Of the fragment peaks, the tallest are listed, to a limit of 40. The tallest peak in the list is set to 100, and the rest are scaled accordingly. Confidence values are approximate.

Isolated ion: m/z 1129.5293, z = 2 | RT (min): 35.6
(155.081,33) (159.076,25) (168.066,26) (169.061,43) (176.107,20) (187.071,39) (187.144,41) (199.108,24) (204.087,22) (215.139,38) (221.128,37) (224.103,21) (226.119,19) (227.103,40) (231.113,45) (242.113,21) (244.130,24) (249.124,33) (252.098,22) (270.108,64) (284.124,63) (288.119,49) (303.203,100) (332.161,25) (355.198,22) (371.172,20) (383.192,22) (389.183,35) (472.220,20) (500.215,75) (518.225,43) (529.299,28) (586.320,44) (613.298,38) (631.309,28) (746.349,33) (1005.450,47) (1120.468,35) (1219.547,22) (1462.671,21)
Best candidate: EGTFTLFDKVDAGMC(+57.02)GPEGVK (confidence 99%)
Mods: carbamidomethylation on C15
Elemental formula: C98H152N24O33S2
Measured neutral mass: 2257.044 Da
Stretches of unproven order: E1-G2, F4-F7, D8-K9, A12-M14, P17-E18, G19-K21
Peak assignments: int GP = 155.081 | a2 = 159.076 | b2-H2O = 169.061 | b2 = 187.071 | int TL-CO = 187.144 | int PE-CO = 199.108 | int TL = 215.139 | int TF-CO = 221.128 | int PE = 227.103 | int TF-H2O = 231.113 | int DK = 244.130 | int TF = 249.124 | b3-H2O = 270.108 | int GPE = 284.124 | b3 = 288.119 | y3 = 303.203 | int PEGV = 383.192 | b5-H2O = 518.225 | y5 = 529.299 | y6 = 586.320 | b6-H2O = 631.309 | y7 = 746.349 | y10 = 1005.450 | y11 = 1120.468 | y12 = 1219.547 | y14 = 1462.671

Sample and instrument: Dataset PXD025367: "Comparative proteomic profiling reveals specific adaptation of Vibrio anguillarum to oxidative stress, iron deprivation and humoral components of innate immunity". The sample: organism: Vibrio anguillarum. Proteins were subjected to digestion with trypsin. Instrument = Q Exactive; fragmentation = HCD.